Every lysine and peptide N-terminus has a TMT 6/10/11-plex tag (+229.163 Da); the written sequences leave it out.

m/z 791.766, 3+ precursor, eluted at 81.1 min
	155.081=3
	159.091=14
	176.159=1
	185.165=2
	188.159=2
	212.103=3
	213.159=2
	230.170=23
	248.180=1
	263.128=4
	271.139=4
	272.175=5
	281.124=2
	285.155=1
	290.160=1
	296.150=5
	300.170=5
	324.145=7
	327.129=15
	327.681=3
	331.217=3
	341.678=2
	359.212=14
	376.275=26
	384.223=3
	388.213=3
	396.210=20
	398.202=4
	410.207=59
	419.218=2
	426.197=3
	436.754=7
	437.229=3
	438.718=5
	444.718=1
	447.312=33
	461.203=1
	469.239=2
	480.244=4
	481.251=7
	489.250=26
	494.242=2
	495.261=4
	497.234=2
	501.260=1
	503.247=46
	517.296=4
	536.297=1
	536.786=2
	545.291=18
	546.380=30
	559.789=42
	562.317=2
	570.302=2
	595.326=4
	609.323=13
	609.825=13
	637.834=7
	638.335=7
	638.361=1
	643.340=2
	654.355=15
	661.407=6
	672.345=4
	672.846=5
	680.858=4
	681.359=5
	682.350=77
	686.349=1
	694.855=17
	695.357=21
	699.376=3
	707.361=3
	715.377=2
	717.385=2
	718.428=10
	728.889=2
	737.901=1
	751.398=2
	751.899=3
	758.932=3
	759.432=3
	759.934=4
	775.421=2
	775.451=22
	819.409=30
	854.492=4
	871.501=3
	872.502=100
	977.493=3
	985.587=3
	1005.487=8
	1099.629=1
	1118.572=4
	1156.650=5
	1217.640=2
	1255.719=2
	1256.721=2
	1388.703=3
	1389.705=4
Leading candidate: EWHHWLVGNIPGGDVAK
Assignment confidence: 0.99
PTMs: only the fixed ones
Elemental formula: C105[13C]8H167N27[15N]2O27
Intensity explained: 83%
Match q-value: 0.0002
Protein: GH25425p (Dmel\CG6180, Q9VK60)
Protein positions: 154-170
Ions assigned: 376.275 y1; 447.312 y2; 546.380 y3; 661.407 y4; 718.428 y5; 775.451 y6; 872.502 y7; 436.754 y7²⁺; 985.587 y8; 1099.629 y9; 1156.650 y10; 1255.719 y11; 359.212 b1; 545.291 b2; 682.350 b3; 341.678 b3²⁺; 819.409 b4; 410.207 b4²⁺; 1005.487 b5; 503.247 b5²⁺; 1118.572 b6; 559.789 b6²⁺; 1217.640 b7; 609.323 b7²⁺; 637.834 b8²⁺; 1388.703 b9; 694.855 b9²⁺; 751.398 b10²⁺; 854.492 y7-H2O; 494.242 b5-H2O²⁺; 331.217 a1; 517.296 a2; 654.355 a3; 977.493 a5; 155.081 int PG; 185.165 int LV-CO; 212.103 int PGG; 213.159 int LV; 271.139 int VGN; 272.175 int WL-CO; 285.155 int GNI; 296.150 int WH-CO; 300.170 int WL; 324.145 int WH; 327.129 int PGGD; 384.223 int LVGN; 426.197 int PGGDV; 437.229 int HWL; 461.203 int WHH; 497.234 int PGGDVA; 536.297 int HWLV; 159.091 immonium W; 230.170 whole tag; 609.825 b7²⁺ iso1; 638.335 b8²⁺ iso1; 695.357 b9²⁺ iso1; 1256.721 y11 iso1; 1389.705 b9 iso1

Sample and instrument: Sample from Drosophila melanogaster. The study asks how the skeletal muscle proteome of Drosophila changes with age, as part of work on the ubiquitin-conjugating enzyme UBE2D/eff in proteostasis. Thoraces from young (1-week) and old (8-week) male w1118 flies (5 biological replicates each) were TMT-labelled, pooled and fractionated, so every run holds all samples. The sample: run type: fraction series; strain: w1118; material: thorax (skeletal muscle), male; mixed conditions: age 1 week and 8 weeks; fraction: 5. Protease for the digest: trypsin. MS/MS on Orbitrap Fusion, fragmentation by HCD.